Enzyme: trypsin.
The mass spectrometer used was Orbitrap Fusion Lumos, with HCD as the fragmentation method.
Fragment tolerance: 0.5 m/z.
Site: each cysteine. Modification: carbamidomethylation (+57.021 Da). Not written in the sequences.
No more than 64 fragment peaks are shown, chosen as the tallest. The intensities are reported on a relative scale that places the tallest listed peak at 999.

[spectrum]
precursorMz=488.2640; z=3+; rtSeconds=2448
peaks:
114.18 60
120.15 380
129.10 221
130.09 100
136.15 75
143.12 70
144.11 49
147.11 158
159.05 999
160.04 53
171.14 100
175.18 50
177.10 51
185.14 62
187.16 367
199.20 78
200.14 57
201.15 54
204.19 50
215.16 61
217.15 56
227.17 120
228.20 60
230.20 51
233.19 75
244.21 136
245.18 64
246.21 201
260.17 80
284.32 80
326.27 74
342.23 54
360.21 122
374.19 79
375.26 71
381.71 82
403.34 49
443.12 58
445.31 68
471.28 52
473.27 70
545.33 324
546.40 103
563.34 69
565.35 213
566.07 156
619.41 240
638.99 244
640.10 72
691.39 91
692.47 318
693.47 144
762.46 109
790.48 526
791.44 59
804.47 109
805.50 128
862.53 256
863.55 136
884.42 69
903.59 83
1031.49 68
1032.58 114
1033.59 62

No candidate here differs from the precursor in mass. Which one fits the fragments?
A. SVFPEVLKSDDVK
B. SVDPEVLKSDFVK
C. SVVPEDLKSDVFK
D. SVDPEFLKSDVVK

A.

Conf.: secure
Assignments:
m/z 147.11: y1
m/z 246.21: y2
m/z 563.34: y5
m/z 691.39: y6
m/z 804.47: y7
m/z 903.59: y8
m/z 1032.58: y9
m/z 565.35: y10^2
m/z 638.99: y11^2
m/z 187.16: b2
m/z 129.10: y1-18
m/z 159.05: a2
m/z 120.15: Imm-F
m/z 1033.59: y9 M+1